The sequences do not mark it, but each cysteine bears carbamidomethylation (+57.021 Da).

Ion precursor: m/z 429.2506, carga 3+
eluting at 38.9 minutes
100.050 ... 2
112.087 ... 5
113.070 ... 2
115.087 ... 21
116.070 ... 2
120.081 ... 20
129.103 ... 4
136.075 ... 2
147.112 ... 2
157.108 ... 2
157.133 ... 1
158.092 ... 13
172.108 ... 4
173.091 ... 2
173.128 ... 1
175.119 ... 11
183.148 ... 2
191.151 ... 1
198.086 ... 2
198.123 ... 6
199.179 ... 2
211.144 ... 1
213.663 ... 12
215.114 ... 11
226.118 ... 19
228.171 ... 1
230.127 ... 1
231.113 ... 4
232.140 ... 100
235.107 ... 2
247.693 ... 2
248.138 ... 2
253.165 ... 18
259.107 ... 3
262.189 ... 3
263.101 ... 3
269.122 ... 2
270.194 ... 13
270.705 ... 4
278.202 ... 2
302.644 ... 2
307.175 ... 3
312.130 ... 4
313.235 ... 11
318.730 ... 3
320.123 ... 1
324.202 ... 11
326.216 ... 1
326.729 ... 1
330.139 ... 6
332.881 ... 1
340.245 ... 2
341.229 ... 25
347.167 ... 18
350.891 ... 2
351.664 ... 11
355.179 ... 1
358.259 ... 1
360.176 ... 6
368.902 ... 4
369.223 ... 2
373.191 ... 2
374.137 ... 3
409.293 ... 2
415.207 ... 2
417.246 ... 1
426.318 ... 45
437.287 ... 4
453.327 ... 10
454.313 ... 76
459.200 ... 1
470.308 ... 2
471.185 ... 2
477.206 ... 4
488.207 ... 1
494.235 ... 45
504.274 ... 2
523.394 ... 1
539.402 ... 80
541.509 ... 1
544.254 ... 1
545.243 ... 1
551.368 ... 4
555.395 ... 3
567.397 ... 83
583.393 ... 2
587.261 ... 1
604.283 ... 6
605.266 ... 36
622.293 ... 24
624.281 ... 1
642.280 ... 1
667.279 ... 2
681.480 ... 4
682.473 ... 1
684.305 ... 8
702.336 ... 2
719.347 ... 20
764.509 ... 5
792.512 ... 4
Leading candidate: LRALLPQFDGR
Certainty: near certain
Chemical formula: C58H96N18O15; Cleavages seen: 9 of 10; Measured neutral mass: 1284.730 Da; Residues whose order the peaks leave open: L1-R2
Identified fragments: 232.140 [y2], 567.397 [b5], 539.402 [a5], 454.313 [b4], 426.318 [a4], 494.235 [y4], 605.266 [y5-NH3], 341.229 [b3], 622.293 [y5], 719.347 [y6], 120.081 [imm. F], 226.118 [internal-PQ], 347.167 [y3], 253.165 [b2-NH3], 270.194 [b2], 158.092 [y1-NH3], 215.114 [y2-NH3], 175.119 [y1], 351.664 [y6-NH3++], 324.202 [b3-NH3], 313.235 [a3], 330.139 [y3-NH3], 198.123 [internal-PQ-CO], 360.176 [y6++], 604.283 [y5-H2O], 764.509 [a7], 112.087 [imm. R-NH3], 477.206 [y4-NH3], 437.287 [b4-NH3], 792.512 [b7], 263.101 [internal-FD], 235.107 [internal-FD-CO], 302.644 [y5-H2O++], 157.108 [y1-H2O], 183.148 [internal-LP-CO], 211.144 [internal-LP], 320.123 [internal-FDG]

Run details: Fragmentation = HCD. These are synthetic peptides, not a digest.